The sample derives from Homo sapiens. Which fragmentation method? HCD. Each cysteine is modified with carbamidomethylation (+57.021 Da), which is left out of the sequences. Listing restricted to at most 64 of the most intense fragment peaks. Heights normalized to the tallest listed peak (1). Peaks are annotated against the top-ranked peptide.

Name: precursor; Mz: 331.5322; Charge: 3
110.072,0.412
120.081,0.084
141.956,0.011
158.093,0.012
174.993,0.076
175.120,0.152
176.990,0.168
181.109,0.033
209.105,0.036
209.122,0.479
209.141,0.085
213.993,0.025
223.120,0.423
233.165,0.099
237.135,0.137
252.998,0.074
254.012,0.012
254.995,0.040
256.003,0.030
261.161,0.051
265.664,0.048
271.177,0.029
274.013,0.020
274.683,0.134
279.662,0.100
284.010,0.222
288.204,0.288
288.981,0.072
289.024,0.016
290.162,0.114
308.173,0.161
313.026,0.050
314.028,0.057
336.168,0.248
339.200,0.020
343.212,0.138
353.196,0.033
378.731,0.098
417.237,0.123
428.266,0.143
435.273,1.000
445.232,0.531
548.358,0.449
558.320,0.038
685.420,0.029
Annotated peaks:
y3: 435.273
b4: 445.232
y4: 548.358
b4²⁺: 223.120
H immonium: 110.072
y2: 288.204
b3: 308.173
y1: 175.120
y7²⁺: 428.266
y5²⁺: 343.212
b2: 237.135
y4²⁺: 274.683
a4: 417.237
b3-H2O: 290.162
b5²⁺: 279.662
int. LF-CO: 233.165
y6²⁺: 378.731
a2: 209.141
F immonium: 120.081
int. LF: 261.161
b5: 558.320
int. AH: 209.105
int. AH-CO: 181.109
b6²⁺: 353.196
y2-NH3: 271.177
y5: 685.420
y1-NH3: 158.093
Likeliest peptide: HVAHLFIR
Est. probability: 99%
PTMs: none
Chemical formula: C47H73N15O9
Precursor mass error: +3.2 ppm
Explained intensity: 75%
From protein: Glutamate--cysteine ligase catalytic subunit (GCLC, P48506)
Species: Homo sapiens
Observed mass: 991.575 Da
Order taken from the database: none